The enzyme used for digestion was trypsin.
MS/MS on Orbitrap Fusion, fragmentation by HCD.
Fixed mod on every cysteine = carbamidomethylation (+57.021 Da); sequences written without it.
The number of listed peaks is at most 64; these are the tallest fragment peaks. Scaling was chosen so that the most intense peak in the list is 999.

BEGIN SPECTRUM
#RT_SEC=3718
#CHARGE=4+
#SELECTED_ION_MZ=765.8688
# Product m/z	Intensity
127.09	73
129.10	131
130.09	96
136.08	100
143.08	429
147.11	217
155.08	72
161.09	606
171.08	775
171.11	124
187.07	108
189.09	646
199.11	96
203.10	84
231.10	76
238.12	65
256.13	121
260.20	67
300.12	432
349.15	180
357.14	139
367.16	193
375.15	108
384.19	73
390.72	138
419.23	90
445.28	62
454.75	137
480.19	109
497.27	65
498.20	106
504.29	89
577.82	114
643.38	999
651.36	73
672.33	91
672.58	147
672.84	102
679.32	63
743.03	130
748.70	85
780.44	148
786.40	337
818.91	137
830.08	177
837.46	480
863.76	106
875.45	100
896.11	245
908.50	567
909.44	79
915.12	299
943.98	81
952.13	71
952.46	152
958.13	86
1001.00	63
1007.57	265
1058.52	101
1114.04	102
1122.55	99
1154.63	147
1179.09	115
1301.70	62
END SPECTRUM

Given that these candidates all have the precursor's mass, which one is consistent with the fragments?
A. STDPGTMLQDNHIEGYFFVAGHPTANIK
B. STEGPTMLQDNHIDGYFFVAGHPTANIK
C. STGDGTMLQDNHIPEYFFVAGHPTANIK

Best fit: B

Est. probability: 0.99
Labelled peaks:
147.11 y1
260.20 y2
445.28 y4
643.38 y6
780.44 y7
390.72 y7^2
837.46 y8
419.23 y8^2
908.50 y9
454.75 y9^2
1007.57 y10
504.29 y10^2
1154.63 y11
577.82 y11^2
1301.70 y12
651.36 y12^2
818.91 y15^2
875.45 y16^2
943.98 y17^2
1001.00 y18^2
1058.52 y19^2
1122.55 y20^2
748.70 y20^3
1179.09 y21^2
786.40 y21^3
830.08 y22^3
863.76 y23^3
896.11 y24^3
915.12 y25^3
958.13 y26^3
189.09 b2
375.15 b4
129.10 y1-H2O
130.09 y1-NH3
1114.04 y20-NH3^2
171.08 b2-H2O
300.12 b3-H2O
357.14 b4-H2O
161.09 a2
127.09 internal GP-CO
155.08 internal GP
171.11 internal VA
187.07 internal EG
199.11 internal PT
203.10 internal TE-CO
231.10 internal TE
238.12 internal GPT-H2O
256.13 internal GPT
384.19 internal PTAN
497.27 internal PTANI
136.08 imm(Y)